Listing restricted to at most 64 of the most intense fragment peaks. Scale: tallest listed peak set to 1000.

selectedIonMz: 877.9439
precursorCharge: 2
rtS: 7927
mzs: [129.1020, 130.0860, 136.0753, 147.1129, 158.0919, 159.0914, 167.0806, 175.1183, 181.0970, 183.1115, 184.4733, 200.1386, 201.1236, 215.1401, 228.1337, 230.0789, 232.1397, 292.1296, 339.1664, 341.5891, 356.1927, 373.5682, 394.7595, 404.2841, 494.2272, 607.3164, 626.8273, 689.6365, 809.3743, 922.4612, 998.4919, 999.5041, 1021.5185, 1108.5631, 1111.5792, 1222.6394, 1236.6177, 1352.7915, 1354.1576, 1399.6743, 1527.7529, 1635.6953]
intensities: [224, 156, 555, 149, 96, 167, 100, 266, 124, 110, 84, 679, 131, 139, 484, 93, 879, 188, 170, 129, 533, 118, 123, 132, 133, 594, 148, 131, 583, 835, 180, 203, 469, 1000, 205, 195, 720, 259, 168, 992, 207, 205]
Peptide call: NIQYQSVISDIFDGR (99%)
Elemental formula: C77H119N21O26
Theoretical neutral mass: 1753.8635 Da
Precursor error: +5.5 ppm
Matched intensity: 74%
Cleavages seen: 11 of 14
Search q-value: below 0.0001
Observed mass: 1753.873 Da
Residues whose order the peaks leave open: N1-I2, S9-D10, F12-D13
Interpreted peaks: 136.08 imm. Y, 158.09 y1-17, 175.12 y1, 183.11 internal IS-18, 200.14 a2, 201.12 internal IS, 228.13 b2, 232.14 y2, 292.13 internal QY, 339.17 b3-17, 356.19 b3, 494.23 y4, 607.32 y5, 809.37 y7, 922.46 y8, 1021.52 y9, 1108.56 y10, 1236.62 y11, 1399.67 y12, 1527.75 y13

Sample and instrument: The sample was prepared from Mytilus edulis. Experimental condition: material: digestive gland mitochondria; extract: phosphoprotein enrichment; treatment: normoxic control. Proteolysis was carried out with trypsin. For these measurements the instrument was Q Exactive.